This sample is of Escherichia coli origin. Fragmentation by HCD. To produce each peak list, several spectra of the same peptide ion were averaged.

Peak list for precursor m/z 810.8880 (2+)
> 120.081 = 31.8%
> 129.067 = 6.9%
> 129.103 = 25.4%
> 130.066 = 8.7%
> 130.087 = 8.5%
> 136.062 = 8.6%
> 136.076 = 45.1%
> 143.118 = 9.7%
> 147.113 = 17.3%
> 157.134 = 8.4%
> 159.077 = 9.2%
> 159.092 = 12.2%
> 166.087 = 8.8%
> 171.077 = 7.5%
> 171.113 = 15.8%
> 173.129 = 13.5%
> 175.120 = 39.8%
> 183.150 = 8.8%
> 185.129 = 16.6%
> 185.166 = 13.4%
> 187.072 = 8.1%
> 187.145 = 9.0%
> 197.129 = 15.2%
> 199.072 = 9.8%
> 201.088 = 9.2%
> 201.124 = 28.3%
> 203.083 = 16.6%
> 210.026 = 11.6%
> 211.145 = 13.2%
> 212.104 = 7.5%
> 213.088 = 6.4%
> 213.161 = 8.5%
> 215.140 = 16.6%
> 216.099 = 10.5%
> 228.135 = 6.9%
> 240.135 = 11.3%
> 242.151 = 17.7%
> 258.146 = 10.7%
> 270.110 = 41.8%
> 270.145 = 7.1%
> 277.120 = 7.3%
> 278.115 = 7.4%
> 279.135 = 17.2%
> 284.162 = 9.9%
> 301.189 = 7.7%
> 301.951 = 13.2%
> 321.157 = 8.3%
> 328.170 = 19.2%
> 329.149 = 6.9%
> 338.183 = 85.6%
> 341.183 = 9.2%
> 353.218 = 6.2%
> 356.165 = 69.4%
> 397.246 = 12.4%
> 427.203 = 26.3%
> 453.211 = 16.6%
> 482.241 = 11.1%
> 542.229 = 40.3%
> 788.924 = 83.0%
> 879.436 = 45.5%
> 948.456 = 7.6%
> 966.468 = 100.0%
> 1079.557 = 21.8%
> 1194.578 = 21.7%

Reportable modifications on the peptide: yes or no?
Yes, the peptide is modified: cyclisation to pyroglutamate on Q1.

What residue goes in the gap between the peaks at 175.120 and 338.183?
The gap amounts to 163.063; the matching residue is tyrosine (Y) at residue mass 163.063.

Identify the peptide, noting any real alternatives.
Q[Gln->pyro-Glu]MLADISGQQLDYR
How sure: firm

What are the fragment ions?
175.120: y1+, 338.183: y2+, 453.211: y3+, 879.436: y7+, 966.468: y8+, 1079.557: y9+, 1194.578: y10+, 356.165: b3+, 427.203: b4+, 542.229: b5+, 321.157: y2-NH3+, 948.456: y8-H2O+, 328.170: a3+, 157.134: internal-LA-CO, 159.077: internal-AD-CO, 173.129: internal-IS-CO, 185.129: internal-LA, 187.072: internal-AD, 201.124: internal-IS, 240.135: internal-ISG-H2O, 242.151: internal-QL, 258.146: internal-ISG, 136.076: Imm-Y

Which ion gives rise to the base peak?
The peak at m/z 966.468 comes from y8+, that is, the last 8 residues (SGQQLDYR), charge 1+.

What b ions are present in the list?
b3, b4 and b5.

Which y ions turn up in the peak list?
y1, y2, y3, y7, y8, y9 and y10.